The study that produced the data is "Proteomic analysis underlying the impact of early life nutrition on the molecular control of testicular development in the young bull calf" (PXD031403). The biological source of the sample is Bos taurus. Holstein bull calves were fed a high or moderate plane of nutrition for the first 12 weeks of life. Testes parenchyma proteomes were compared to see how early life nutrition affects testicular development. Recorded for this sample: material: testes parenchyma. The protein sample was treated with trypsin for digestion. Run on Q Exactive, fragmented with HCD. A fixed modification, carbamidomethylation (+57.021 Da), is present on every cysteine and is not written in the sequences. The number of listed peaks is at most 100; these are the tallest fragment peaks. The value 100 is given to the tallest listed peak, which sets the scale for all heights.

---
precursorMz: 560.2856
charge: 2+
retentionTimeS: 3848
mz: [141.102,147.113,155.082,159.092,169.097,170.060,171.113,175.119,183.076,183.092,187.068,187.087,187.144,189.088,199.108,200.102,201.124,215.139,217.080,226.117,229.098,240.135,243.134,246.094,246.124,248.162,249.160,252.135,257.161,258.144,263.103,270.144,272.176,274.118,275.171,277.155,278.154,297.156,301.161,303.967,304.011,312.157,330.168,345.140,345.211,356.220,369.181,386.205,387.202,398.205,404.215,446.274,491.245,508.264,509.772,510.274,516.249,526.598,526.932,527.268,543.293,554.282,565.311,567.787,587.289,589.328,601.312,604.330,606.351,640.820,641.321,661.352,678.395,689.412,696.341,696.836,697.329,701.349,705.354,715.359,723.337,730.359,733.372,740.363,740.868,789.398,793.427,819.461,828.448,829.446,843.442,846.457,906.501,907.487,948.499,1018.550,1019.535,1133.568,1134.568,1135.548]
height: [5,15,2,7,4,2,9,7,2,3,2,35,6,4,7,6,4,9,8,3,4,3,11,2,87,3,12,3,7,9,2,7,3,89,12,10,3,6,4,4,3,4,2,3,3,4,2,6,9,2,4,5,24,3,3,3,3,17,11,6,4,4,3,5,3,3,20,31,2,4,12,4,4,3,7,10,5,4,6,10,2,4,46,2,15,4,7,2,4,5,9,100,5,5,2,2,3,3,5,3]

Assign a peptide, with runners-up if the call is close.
{"SWLELSEQK": "firm"}

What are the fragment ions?
y7 (846.457), b2 (274.118), y4(2+) (246.124), y6 (733.372), y5 (604.330), y4 (491.245), y1 (147.113), y2 (275.171), internal-LE (243.134), y6-18 (715.359), y2-17 (258.144), b3 (387.202), internal-LE-28 (215.139), internal-SE (217.080), Imm-W (159.092), y2-18 (257.161), y3-18 (386.205), y3 (404.215), y7-18 (828.448), internal-ELS-18 (312.157), internal-SE-28 (189.088), internal-LS (201.124), internal-LEL (356.220), b4 (516.249), y8-17(2+) (508.264), internal-SEQ (345.140), internal-ELS (330.168)

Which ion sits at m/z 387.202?
The identity of the m/z 387.202 peak is b3: the first 3 residues (SWL), charge 1+.

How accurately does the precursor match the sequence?
Against the calculated m/z of 560.2877, the error is -3.7 ppm.

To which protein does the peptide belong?
Cystatin-9 (CST9, Q29RH0), residues 77 to 85 (shared; other genes: 1).